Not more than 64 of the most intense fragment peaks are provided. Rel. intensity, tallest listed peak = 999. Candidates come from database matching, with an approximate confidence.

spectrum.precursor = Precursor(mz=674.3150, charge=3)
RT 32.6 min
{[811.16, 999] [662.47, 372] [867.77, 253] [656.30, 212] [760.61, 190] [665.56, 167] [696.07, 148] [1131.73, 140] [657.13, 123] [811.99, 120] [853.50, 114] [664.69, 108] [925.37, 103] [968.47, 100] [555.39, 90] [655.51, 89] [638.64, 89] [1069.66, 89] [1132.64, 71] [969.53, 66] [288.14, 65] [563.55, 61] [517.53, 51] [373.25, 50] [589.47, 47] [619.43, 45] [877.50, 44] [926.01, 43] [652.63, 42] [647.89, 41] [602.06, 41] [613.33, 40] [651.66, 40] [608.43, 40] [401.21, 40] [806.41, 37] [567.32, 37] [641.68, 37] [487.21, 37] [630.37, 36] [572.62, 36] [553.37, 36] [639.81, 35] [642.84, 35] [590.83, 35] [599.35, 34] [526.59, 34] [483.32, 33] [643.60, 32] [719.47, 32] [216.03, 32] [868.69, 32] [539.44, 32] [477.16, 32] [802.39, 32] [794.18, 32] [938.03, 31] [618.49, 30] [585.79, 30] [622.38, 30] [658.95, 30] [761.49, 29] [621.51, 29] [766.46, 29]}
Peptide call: N(deam)GDITEDELRASTEDVQK (good, 85%)
Mods: deamidation on N1
Error: -0.1 ppm
Explained intensity: 40%
Cleavages seen: 11 of 17
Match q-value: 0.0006
Source protein: Ribosome-recycling factor (frr, P81101)
Residues: 145-162
Precursor neutral mass: 2019.923 Da
Ions assigned: 811.16 -> y14++, 867.77 -> y15++, 760.61 -> y13++, 696.07 -> y12++, 925.37 -> y16++, 638.64 -> y11++, 288.14 -> b3, 877.50 -> y8, 613.33 -> b6-H2O, 608.43 -> b11++, 401.21 -> b4, 806.41 -> y7, 719.47 -> y6, 938.03 -> b17++, 618.49 -> y5

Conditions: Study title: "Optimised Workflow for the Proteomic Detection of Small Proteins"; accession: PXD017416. This one is from Bacillus subtilis subsp. subtilis str. 168. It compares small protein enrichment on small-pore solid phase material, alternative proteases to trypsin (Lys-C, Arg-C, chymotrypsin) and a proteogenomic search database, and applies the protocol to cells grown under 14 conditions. Experimental condition: strain: 168 trp+; material: cells (intracellular proteins); extract: Lys-C digest; method: LTQ Orbitrap Elite, CID. Protease for the digest: trypsin. For these spectra the fragmentation method was CID. MS2 resolution: low (0.5 m/z tolerance).